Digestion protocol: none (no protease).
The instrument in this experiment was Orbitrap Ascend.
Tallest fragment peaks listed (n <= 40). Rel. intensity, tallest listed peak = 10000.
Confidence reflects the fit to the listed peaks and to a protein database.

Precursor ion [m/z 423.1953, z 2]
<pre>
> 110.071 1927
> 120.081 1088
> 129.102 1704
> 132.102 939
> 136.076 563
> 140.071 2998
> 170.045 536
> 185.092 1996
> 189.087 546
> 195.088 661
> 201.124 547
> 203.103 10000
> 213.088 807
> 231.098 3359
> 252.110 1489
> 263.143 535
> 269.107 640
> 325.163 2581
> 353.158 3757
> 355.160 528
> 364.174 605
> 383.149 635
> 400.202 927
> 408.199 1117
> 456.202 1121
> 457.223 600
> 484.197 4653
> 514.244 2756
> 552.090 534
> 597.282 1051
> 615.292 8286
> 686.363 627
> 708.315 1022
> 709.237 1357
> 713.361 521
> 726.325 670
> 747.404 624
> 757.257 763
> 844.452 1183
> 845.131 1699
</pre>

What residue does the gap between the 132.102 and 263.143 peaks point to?
Spacing 131.041 -> methionine (M), residue mass 131.040.

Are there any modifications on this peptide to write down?
No.

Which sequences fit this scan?
1) TETGGHML - firm, 99%

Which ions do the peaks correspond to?
imm(H) = 110.071; y1 = 132.102; internal GH = 195.088; a2 = 203.103; b2-H2O = 213.088; b2 = 231.098; internal GGH = 252.110; y2 = 263.143; internal HM = 269.107; internal TGGH = 353.158; internal GGHM = 383.149; y3 = 400.202; y4 = 457.223; y5 = 514.244; y6-H2O = 597.282; y6 = 615.292; y7-H2O = 726.325

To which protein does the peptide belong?
Acetyl-coenzyme A synthetase, cytoplasmic (ACSS2, Q9NR19), residues 468 to 475.

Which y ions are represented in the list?
y1, y2, y3, y4, y5 and y6.